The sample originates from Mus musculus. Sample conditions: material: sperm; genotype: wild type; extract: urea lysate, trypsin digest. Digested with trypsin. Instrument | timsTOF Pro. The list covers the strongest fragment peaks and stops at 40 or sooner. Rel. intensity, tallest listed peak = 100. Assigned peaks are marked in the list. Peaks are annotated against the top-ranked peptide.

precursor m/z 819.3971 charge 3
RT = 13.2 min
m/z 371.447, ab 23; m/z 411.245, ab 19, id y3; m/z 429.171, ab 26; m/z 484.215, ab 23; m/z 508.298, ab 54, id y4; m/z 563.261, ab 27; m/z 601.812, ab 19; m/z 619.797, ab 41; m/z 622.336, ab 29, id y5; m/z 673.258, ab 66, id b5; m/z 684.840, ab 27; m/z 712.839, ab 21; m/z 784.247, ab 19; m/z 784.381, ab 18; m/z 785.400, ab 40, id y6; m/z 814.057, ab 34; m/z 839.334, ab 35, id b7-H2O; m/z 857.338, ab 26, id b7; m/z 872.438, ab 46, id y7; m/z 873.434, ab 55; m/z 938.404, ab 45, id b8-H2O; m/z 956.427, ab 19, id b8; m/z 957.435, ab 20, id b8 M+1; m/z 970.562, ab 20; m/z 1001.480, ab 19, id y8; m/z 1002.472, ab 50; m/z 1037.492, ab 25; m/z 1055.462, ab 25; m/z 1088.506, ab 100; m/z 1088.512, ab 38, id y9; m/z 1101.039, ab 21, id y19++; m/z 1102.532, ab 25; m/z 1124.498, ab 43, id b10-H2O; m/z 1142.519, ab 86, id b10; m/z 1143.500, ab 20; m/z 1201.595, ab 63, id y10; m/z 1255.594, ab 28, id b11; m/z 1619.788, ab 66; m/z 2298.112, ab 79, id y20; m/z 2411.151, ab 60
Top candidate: [Carbamidomethyl]-TPEQC[Carbamidomethyl]PSVVSLLSESYNPHVR, probability 0.75; other, probability 0.25